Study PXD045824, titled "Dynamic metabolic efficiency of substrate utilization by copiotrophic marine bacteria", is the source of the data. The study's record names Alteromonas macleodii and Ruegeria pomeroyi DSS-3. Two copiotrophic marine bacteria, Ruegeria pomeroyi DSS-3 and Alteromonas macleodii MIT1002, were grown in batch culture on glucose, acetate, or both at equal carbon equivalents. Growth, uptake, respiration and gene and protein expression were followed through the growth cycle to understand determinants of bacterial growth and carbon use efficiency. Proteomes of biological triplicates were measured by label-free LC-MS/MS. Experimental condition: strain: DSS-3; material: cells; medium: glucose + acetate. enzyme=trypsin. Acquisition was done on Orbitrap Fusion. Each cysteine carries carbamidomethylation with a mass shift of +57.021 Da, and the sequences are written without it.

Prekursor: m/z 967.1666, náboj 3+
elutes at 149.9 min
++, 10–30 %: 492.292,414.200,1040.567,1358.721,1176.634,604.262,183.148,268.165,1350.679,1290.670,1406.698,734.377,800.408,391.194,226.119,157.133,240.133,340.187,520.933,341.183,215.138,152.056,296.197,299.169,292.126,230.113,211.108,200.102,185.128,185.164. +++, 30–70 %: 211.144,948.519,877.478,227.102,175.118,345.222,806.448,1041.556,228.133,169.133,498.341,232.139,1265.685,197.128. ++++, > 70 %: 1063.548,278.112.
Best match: YNIETIYQTLALADNLDAASNLFLGR - firm
Modifications: none; Elemental formula: C130H203N33O42; Theoretical neutral mass: 2898.4763 Da; Share of listed intensity explained: 57%; Cleavages seen: 13 of 25; From protein: Xylose ABC transporter, ATP-binding protein (xylG, Q5LV39); Taxon: Ruegeria pomeroyi
Peak labels: {"int LA-CO": 157.133, "y1": 175.118, "int LA": 185.128, "int TI-H2O": 197.128, "int TI": 215.138, "int NI": 228.133, "int QT": 230.113, "y2": 232.139, "b2": 278.112, "int YQ": 292.126, "y3": 345.222, "b3": 391.194, "y4": 492.292, "b5-NH3": 604.262, "b6": 734.377, "y7": 806.448, "y8": 877.478, "y9": 948.519, "y10": 1063.548, "y11": 1176.634, "y12": 1290.670, "b12-NH3": 1406.698}